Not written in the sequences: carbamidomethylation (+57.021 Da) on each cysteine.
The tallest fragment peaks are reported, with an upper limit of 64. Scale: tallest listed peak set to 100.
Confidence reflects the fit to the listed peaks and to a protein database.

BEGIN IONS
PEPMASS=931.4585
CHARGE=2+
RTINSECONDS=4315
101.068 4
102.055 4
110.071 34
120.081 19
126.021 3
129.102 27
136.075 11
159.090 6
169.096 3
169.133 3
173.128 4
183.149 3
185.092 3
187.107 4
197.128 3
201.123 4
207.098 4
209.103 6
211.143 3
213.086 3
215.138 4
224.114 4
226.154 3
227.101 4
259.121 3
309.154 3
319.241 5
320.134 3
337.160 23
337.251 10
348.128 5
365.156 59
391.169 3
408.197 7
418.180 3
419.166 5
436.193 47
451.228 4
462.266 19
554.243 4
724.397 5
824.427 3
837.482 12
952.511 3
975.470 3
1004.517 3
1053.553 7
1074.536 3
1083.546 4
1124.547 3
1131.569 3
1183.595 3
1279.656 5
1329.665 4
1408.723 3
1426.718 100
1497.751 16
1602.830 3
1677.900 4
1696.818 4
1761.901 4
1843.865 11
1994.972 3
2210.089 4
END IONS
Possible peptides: {"(+42.01)-ANHAPFETDISTLTRF": "99%"}
Modified residues: acetylation on the N-terminus | Calculated mass: 1860.9006 Da | Precursor error: +1.0 ppm | Matched intensity: 66% | Backbone bonds with an ion: 8 of 15 | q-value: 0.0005 | Source protein: Fructose-1,6-bisphosphatase 1 (Fbp1, Q9QXD6) | Organism: Mus musculus | Observed mass: 1860.902 Da | Residues whose order the peaks leave open: A1-H3, F6-E7, S11-R15
Identified fragments:
  1426.718 y12
  365.156 b3
  436.193 b4
  110.071 Imm-H
  337.160 a3
  120.081 Imm-F
  1497.751 y13
  837.482 y7
  408.197 a4
  1053.553 y9
  209.103 int(HA)
  419.166 b4-NH3
  348.128 b3-NH3
  724.397 y6
  201.123 int(IS)
  1696.818 b15
  173.128 int(IS-CO)
  102.055 Imm-E
  1329.665 y11
  215.138 int(TL)
  197.128 int(TL-H2O)
  952.511 y8
  418.180 b4-H2O
  169.096 int(AP)

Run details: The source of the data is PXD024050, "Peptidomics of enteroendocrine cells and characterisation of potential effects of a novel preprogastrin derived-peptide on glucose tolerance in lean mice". The sample was prepared from Mus musculus. The peptides were not produced by a protease digestion step. Recorded on Q Exactive.